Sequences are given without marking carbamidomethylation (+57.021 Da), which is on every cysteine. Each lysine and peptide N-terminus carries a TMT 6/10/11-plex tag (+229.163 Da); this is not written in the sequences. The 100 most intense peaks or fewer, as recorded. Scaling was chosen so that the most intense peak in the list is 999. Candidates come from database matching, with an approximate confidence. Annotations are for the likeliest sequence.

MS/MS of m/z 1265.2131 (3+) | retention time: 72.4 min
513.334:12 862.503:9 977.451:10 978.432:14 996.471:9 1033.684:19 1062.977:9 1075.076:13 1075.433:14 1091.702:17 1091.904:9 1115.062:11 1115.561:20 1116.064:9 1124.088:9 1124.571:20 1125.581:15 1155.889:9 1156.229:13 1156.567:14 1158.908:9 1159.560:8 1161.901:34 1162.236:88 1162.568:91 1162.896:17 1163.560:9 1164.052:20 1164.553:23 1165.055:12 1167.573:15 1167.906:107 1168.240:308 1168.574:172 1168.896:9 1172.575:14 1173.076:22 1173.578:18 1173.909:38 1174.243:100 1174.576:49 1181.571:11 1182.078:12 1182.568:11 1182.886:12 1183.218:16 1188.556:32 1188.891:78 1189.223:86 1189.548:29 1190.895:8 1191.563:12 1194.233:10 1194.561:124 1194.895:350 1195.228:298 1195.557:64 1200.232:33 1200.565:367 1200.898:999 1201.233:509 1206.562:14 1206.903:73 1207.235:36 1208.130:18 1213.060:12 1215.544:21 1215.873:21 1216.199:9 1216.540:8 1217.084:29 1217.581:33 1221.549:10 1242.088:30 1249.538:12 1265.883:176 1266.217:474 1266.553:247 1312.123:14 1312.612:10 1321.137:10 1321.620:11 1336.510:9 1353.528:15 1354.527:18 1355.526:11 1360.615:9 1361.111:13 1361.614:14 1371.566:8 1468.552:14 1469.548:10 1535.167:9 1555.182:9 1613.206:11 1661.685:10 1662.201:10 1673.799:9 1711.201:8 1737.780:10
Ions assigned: nothing assigned
Possible peptides: unidentified

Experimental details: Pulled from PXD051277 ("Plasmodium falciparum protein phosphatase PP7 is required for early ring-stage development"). Species of origin: Plasmodium falciparum 3D7. The sample: strain: 3D7 DiCre PP7-HA:loxP; material: schizonts (saponin-lysed parasite pellet); medium: RPMI 1640 with Albumax II in human erythrocytes; extract: SMOAC phosphopeptide enrichment, basic reversed-phase fractionation; tmt channels: vehicle (DMSO) vs rapamycin-induced PP7 disruption, 5 each; fraction: fraction 4. The sample was digested using trypsin. Instrument = Orbitrap Eclipse; fragmentation = CID.